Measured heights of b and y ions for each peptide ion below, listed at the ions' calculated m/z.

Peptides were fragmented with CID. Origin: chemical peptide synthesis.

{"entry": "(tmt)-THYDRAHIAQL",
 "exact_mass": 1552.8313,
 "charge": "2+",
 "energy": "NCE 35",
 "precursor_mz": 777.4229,
 "msms": [[331.198, 7, "y3"], [451.738, 2, "b5^2+"], [468.277, 5, "b2"], [487.256, 1, "b6^2+"], [555.786, 44, "b7^2+"], [581.341, 5, "y5"], [612.318, 31, "y10^2+"], [631.340, 5, "b3"], [647.846, 49, "b9^2+"], [652.378, 3, "y6"], [711.876, 100, "b10^2+"], [746.367, 59, "b4"], [808.479, 52, "y7"], [902.468, 5, "b5"], [923.506, 7, "y8"], [973.505, 5, "b6"], [1086.569, 10, "y9"], [1110.564, 6, "b7"], [1223.628, 17, "y10"], [1294.685, 4, "b9"]]}

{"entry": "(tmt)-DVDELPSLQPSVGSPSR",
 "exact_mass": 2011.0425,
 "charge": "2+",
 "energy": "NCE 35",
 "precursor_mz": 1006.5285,
 "msms": [[345.197, 17, "b1"], [359.204, 4, "y3"], [444.266, 13, "b2"], [446.236, 2, "y4"], [457.738, 3, "y9^2+"], [503.257, 1, "y5"], [557.796, 8, "y11^2+"], [559.292, 55, "b3"], [602.326, 11, "y6"], [688.335, 57, "b4"], [689.358, 7, "y7"], [727.386, 4, "y14^2+"], [786.410, 45, "y8"], [801.419, 61, "b5"], [834.434, 5, "y16^2+"], [898.472, 14, "b6"], [914.469, 7, "y9"], [985.504, 42, "b7"], [1027.553, 6, "y10"], [1098.588, 7, "b8"], [1114.585, 6, "y11"], [1211.638, 100, "y12"], [1226.647, 35, "b9"], [1324.722, 18, "y13"], [1453.765, 47, "y14"], [1509.800, 5, "b12"], [1566.821, 2, "b13"], [1568.792, 6, "y15"], [1653.853, 8, "b14"], [1667.860, 27, "y16"], [1837.938, 9, "b16"]]}

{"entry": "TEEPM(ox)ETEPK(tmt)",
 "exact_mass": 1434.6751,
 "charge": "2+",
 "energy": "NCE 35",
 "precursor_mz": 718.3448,
 "msms": [[360.140, 3, "b3"], [376.276, 8, "y1"], [416.734, 2, "y5^2+"], [473.328, 54, "y2"], [490.252, 3, "y6^2+"], [538.778, 100, "y7^2+"], [602.371, 16, "y3"], [603.300, 22, "y8^2+"], [604.228, 6, "b5"], [667.821, 1, "y9^2+"], [703.419, 14, "y4"], [733.271, 6, "b6"], [832.461, 7, "y5"], [834.319, 9, "b7"], [963.361, 28, "b8"], [979.497, 2, "y6"], [1060.414, 2, "b9"], [1076.550, 7, "y7"], [1205.592, 2, "y8"]]}

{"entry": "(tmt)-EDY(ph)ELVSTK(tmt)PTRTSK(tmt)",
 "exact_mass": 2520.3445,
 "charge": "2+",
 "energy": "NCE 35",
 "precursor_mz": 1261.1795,
 "msms": [[359.213, 3, "b1"], [376.276, 4, "y1"], [463.308, 5, "y2"], [474.240, 40, "b2"], [564.355, 4, "y3"], [638.411, 3, "y7^2+"], [688.935, 2, "y8^2+"], [717.269, 8, "b3"], [720.457, 8, "y4"], [732.451, 5, "y9^2+"], [781.985, 2, "y10^2+"], [821.504, 3, "y5"], [838.527, 7, "y11^2+"], [846.312, 25, "b4"], [850.931, 3, "b10^2+"], [901.455, 18, "b11^2+"], [903.048, 3, "y12^2+"], [918.557, 82, "y6"], [959.396, 32, "b5"], [979.505, 9, "b12^2+"], [1024.563, 100, "y13^2+"], [1030.029, 12, "b13^2+"], [1058.464, 69, "b6"], [1073.545, 17, "b14^2+"], [1082.077, 37, "y14^2+"], [1145.496, 10, "b7"], [1246.544, 2, "b8"], [1275.815, 27, "y7"], [1376.863, 20, "y8"], [1463.895, 74, "y9"], [1562.963, 17, "y10"], [1603.802, 14, "b9"], [1676.047, 18, "y11"], [1805.090, 4, "y12"], [1958.004, 3, "b12"]]}

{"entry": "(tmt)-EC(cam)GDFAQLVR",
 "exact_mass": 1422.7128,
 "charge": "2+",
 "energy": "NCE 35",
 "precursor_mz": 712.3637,
 "msms": [[274.187, 1, "y2"], [359.213, 9, "b1"], [387.271, 3, "y3"], [515.330, 3, "y4"], [519.243, 8, "b2"], [576.265, 9, "b3"], [586.367, 5, "y5"], [691.292, 100, "b4"], [733.436, 86, "y6"], [838.360, 15, "b5"], [848.462, 1, "y7"], [905.484, 9, "y8"], [909.397, 11, "b6"], [1037.456, 24, "b7"], [1065.515, 21, "y9"], [1150.540, 15, "b8"], [1249.608, 20, "b9"]]}

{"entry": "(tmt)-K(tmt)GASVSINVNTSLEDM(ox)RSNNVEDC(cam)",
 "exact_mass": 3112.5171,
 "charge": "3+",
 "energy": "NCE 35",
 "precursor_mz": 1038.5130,
 "msms": [[294.075, 2, "y2"], [358.247, 3, "b3^2+"], [401.763, 6, "b4^2+"], [423.118, 5, "y3"], [451.297, 8, "b5^2+"], [494.813, 22, "b6^2+"], [522.186, 3, "y4"], [551.355, 14, "b7^2+"], [587.428, 5, "b1"], [608.377, 56, "b8^2+"], [636.229, 3, "y5"], [644.450, 5, "b2"], [657.911, 45, "b9^2+"], [714.932, 39, "b10^2+"], [715.487, 25, "b3"], [750.272, 3, "y6"], [765.456, 27, "b11^2+"], [802.519, 6, "b4"], [808.972, 17, "b12^2+"], [837.304, 5, "y7"], [843.341, 12, "y14^2+"], [865.514, 34, "b13^2+"], [900.362, 6, "y15^2+"], [901.587, 12, "b5"], [930.036, 34, "b14^2+"], [949.896, 8, "y16^2+"], [987.549, 100, "b15^2+"], [988.619, 22, "b6"], [993.405, 11, "y8"], [1006.918, 9, "y17^2+"], [1061.067, 6, "b16^2+"], [1101.703, 14, "b7"], [1106.976, 9, "y19^2+"], [1139.117, 20, "b17^2+"], [1140.441, 36, "y9"], [1182.633, 6, "b18^2+"], [1215.746, 14, "b8"], [1239.655, 25, "b19^2+"], [1255.468, 20, "y10"], [1264.055, 2, "y23^2+"], [1296.676, 34, "b20^2+"], [1314.815, 28, "b9"], [1346.210, 81, "b21^2+"], [1384.510, 19, "y11"], [1410.732, 41, "b22^2+"], [1428.858, 6, "b10"], [1468.245, 16, "b23^2+"], [1497.594, 9, "y12"], [1529.905, 3, "b11"], [1584.626, 11, "y13"], [1685.674, 6, "y14"], [1799.717, 9, "y15"], [1898.786, 2, "y16"], [1974.091, 3, "b15"]]}

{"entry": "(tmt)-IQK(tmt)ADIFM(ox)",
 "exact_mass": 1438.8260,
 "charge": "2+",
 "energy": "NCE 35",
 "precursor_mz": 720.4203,
 "msms": [[313.122, 2, "y2"], [343.254, 3, "b1"], [450.308, 3, "b4^2+"], [471.313, 3, "b2"], [507.821, 100, "b5^2+"], [564.363, 29, "b6^2+"], [637.897, 35, "b7^2+"], [828.571, 1, "b3"], [899.608, 1, "b4"], [969.528, 1, "y6"], [1014.635, 3, "b5"], [1097.586, 3, "y7"], [1127.719, 3, "b6"]]}

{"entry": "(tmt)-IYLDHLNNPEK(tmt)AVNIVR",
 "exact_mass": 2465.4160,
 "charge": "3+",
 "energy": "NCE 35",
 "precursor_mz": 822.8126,
 "msms": [[274.187, 2, "y2"], [300.695, 9, "y5^2+"], [343.254, 10, "b1"], [387.271, 1, "y3"], [436.247, 8, "b5^2+"], [492.789, 2, "b6^2+"], [501.314, 4, "y4"], [506.318, 12, "b2"], [514.843, 6, "y7^2+"], [549.811, 3, "b7^2+"], [579.364, 3, "y8^2+"], [600.383, 8, "y5"], [606.832, 6, "b8^2+"], [619.402, 11, "b3"], [627.890, 22, "y9^2+"], [655.359, 2, "b9^2+"], [671.420, 9, "y6"], [684.912, 9, "y10^2+"], [719.880, 6, "b10^2+"], [734.429, 65, "b4"], [741.933, 11, "y11^2+"], [798.475, 34, "y12^2+"], [867.005, 100, "y13^2+"], [871.488, 11, "b5"], [898.509, 8, "b11^2+"], [924.518, 12, "y14^2+"], [934.028, 9, "b12^2+"], [981.060, 9, "y15^2+"], [983.562, 11, "b13^2+"], [984.572, 6, "b6"], [1028.678, 6, "y7"], [1040.583, 10, "b14^2+"], [1062.592, 26, "y16^2+"], [1097.125, 6, "b15^2+"], [1098.615, 4, "b7"], [1146.659, 29, "b16^2+"], [1157.720, 6, "y8"], [1212.657, 7, "b8"], [1254.773, 10, "y9"], [1368.816, 3, "y10"], [1438.753, 2, "b10"], [1482.859, 3, "y11"]]}

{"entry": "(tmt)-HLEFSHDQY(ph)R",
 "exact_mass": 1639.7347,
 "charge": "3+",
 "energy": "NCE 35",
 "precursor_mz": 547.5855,
 "msms": [[175.119, 14, "y1"], [240.660, 4, "b2^2+"], [273.607, 2, "y3^2+"], [305.182, 23, "b3^2+"], [331.121, 4, "y4^2+"], [367.229, 27, "b1"], [378.716, 18, "b4^2+"], [399.650, 98, "y5^2+"], [418.149, 14, "y2"], [422.232, 11, "b5^2+"], [443.166, 36, "y6^2+"], [480.313, 19, "b2"], [490.761, 23, "b6^2+"], [516.700, 50, "y7^2+"], [581.222, 10, "y8^2+"], [609.356, 75, "b3"], [612.304, 13, "b8^2+"], [637.764, 12, "y9^2+"], [661.234, 100, "y4"], [733.819, 25, "b9^2+"], [756.424, 41, "b4"], [798.293, 26, "y5"], [843.456, 42, "b5"], [885.325, 13, "y6"], [980.515, 1, "b6"], [1032.393, 6, "y7"], [1161.436, 1, "y8"]]}

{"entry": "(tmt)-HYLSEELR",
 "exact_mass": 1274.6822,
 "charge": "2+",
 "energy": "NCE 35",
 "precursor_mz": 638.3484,
 "msms": [[288.203, 24, "y2"], [365.708, 2, "b4^2+"], [367.229, 7, "b1"], [373.706, 2, "y6^2+"], [417.246, 10, "y3"], [430.229, 4, "b5^2+"], [455.237, 2, "y7^2+"], [494.750, 6, "b6^2+"], [530.292, 7, "b2"], [546.288, 100, "y4"], [551.293, 8, "b7^2+"], [633.320, 1, "y5"], [643.377, 4, "b3"], [730.409, 12, "b4"], [746.404, 8, "y6"], [859.451, 12, "b5"], [909.468, 17, "y7"], [988.494, 32, "b6"], [1101.578, 13, "b7"]]}

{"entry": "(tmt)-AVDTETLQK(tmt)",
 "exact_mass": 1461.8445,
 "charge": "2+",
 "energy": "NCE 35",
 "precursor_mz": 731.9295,
 "msms": [[301.207, 18, "b1"], [376.276, 22, "y1"], [400.276, 14, "b2"], [504.334, 17, "y2"], [515.303, 100, "b3"], [616.350, 11, "b4"], [617.418, 17, "y3"], [718.466, 26, "y4"], [745.393, 15, "b5"], [846.441, 15, "b6"], [847.509, 12, "y5"], [948.556, 99, "y6"], [959.525, 14, "b7"], [1063.583, 30, "y7"], [1087.583, 20, "b8"], [1162.652, 21, "y8"]]}

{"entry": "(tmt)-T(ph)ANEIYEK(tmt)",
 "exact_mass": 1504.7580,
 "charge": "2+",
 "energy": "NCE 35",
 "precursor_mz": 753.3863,
 "msms": [[376.276, 40, "y1"], [411.184, 28, "b1"], [482.221, 4, "b2"], [505.318, 24, "y2"], [512.779, 1, "y6^2+"], [596.264, 13, "b3"], [668.382, 69, "y3"], [725.307, 27, "b4"], [781.466, 60, "y4"], [838.391, 28, "b5"], [910.508, 24, "y5"], [1001.454, 12, "b6"], [1024.551, 42, "y6"], [1095.588, 100, "y7"], [1130.497, 25, "b7"]]}

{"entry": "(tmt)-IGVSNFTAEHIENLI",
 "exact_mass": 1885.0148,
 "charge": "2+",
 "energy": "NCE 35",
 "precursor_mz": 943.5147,
 "msms": [[343.254, 1, "b1"], [359.229, 2, "y3"], [400.276, 2, "b2"], [434.232, 2, "y7^2+"], [469.751, 1, "y8^2+"], [499.344, 2, "b3"], [586.376, 7, "b4"], [643.341, 32, "b10^2+"], [699.883, 17, "b11^2+"], [700.419, 10, "b5"], [738.414, 3, "y6"], [743.880, 3, "y13^2+"], [764.404, 33, "b12^2+"], [821.425, 66, "b13^2+"], [847.488, 9, "b6"], [867.457, 4, "y7"], [877.967, 100, "b14^2+"], [948.535, 2, "b7"], [1019.572, 5, "b8"], [1148.615, 20, "b9"], [1285.674, 6, "b10"], [1300.653, 2, "y11"], [1398.758, 2, "b11"]]}